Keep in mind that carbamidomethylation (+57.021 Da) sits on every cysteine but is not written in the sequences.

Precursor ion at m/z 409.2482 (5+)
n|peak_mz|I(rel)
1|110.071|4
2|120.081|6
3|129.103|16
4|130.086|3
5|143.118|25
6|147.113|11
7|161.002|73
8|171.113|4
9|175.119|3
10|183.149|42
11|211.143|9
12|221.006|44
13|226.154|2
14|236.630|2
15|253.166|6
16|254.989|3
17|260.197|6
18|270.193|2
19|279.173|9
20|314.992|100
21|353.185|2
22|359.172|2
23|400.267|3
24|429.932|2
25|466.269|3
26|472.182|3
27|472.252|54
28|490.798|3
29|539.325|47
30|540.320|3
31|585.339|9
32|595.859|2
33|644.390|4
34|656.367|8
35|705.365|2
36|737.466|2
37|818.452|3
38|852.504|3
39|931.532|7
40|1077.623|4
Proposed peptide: LRSDIAVPIPKDHQVLIK (99%)
Elemental formula: C93H160N26O25
Precursor error: -0.1 ppm
Explained intensity: 36%
Backbone bonds with an ion: 12 of 17
Source protein: Quinone oxidoreductase (CRYZ, Q08257)
Residues: 24-41
Precursor neutral mass: 2041.205 Da
Stretches of unproven order: L1-R2, S3-D4, H13-L16
What each peak is: 147.113 -> y1 | 260.197 -> y2 | 737.466 -> y6 | 490.798 -> y8^2+ | 1077.623 -> y9 | 539.325 -> y9^2+ | 644.390 -> y11^2+ | 429.932 -> y11^3+ | 270.193 -> b2 | 472.252 -> b4 | 236.630 -> b4^2+ | 585.339 -> b5 | 656.367 -> b6 | 852.504 -> b8 | 595.859 -> b11^2+ | 129.103 -> y1-H2O | 130.086 -> y1-NH3 | 253.166 -> b2-NH3 | 705.365 -> internal PKDHQV | 110.071 -> Imm-H

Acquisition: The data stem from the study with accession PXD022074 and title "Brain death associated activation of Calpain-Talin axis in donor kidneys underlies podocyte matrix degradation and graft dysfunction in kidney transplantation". This sample is of Homo sapiens origin. The sample: run type: fraction series; material: kidney cortex biopsy, pooled; fraction: gel slice 16. Digestion protease: trypsin. Spectra from Q Exactive HF.